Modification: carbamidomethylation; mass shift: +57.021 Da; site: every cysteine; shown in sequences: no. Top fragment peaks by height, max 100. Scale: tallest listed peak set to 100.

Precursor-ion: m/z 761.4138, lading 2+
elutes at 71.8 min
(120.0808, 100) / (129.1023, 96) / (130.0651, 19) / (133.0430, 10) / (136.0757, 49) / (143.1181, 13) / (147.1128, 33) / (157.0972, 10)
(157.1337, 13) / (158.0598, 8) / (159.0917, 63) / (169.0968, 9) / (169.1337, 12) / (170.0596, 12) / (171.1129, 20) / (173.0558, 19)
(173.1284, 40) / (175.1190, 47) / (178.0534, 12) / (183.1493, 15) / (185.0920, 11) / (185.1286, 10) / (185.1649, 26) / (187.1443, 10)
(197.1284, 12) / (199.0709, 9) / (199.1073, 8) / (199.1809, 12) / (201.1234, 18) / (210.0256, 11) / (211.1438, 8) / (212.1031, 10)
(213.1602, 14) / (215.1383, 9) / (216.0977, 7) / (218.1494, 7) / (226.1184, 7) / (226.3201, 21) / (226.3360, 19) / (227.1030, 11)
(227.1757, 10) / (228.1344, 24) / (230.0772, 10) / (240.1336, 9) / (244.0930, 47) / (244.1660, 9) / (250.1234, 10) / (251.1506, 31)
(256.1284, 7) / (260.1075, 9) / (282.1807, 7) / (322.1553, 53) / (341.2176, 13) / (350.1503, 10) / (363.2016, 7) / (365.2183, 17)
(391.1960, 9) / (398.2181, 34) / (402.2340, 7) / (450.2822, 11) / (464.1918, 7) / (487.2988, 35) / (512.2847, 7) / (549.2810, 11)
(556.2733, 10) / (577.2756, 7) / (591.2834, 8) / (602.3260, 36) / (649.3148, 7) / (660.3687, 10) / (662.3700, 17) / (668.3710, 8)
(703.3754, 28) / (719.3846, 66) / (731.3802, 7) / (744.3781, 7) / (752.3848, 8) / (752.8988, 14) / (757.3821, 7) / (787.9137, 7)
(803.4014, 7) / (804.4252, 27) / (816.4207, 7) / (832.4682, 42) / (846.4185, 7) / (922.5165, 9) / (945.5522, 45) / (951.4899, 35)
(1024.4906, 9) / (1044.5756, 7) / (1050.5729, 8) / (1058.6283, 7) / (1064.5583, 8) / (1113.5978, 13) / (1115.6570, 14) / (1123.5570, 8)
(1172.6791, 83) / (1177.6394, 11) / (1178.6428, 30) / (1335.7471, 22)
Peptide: WYGGILLGPDRFK (99%)
Modified residues: none
Formula: C74H108N18O17
Calculated mass: 1520.8140 Da
Observed mass: 1520.813 Da
Order taken from the database: G8-D10, R11-F12
Peak assignments:
mz,ion
147.11,y1+
450.28,y3+
719.38,y6+
832.47,y7+
945.55,y8+
1058.63,y9+
1115.66,y10+
1172.68,y11+
1335.75,y12+
668.37,y12++
350.15,b2+
464.19,b4+
577.28,b5+
129.10,y1-H2O+
322.16,a2+
549.28,a5+
752.90,p-NH3++
228.13,internal GGI
341.22,internal GGIL
391.20,internal YGGI
120.08,immonium F
136.08,immonium Y
159.09,immonium W

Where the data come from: organism=Rattus norvegicus. The sample: strain: Brown Norway; material: visual cortex; treatment: orchiectomy. The proteins were cleaved with trypsin. MS instrument: Orbitrap Exploris 480.